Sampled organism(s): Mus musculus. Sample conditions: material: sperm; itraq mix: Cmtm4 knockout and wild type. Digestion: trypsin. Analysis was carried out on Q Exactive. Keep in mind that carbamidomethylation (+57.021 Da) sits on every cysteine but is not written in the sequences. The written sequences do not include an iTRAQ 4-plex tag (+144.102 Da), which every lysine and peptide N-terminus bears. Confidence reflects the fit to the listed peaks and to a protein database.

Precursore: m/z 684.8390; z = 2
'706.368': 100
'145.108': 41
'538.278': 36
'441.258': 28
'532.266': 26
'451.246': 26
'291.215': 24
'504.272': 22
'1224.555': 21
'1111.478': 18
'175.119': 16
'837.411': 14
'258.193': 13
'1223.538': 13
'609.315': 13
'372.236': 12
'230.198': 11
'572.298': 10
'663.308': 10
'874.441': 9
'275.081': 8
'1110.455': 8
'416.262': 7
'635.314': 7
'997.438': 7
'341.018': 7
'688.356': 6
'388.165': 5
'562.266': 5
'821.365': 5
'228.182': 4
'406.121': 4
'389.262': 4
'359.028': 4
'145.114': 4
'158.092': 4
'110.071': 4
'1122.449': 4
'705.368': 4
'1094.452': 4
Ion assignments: {"y1 +K": 291.215, "y2 +C": 451.246, "y3 +S": 538.278, "y4 +A": 609.315, "y5 +P": 706.368, "y6 +M": 837.411, "y7 +C": 997.438, "y8 +N": 1111.478, "b1 +I": 258.193, "b2 +N": 372.236, "b3 +C": 532.266, "b4 +M": 663.308, "y5-H2O": 688.356, "y8-NH3": 1094.452, "a1": 230.198, "a3": 504.272, "a4": 635.314, "internal NC": 275.081, "internal NCM": 406.121, "cleaved tag": 145.108}
Leading candidate: INCMPASCK
Confidence: 99%
Modifications: only the fixed ones
Formula: C50[13C]6H97N15[15N]2O16S3
Calculated mass: 1367.6603 Da
Intensity explained: 71%
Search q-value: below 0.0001
Protein's organism: Mus musculus
Observed mass: 1367.663 Da
Stretches of unproven order: none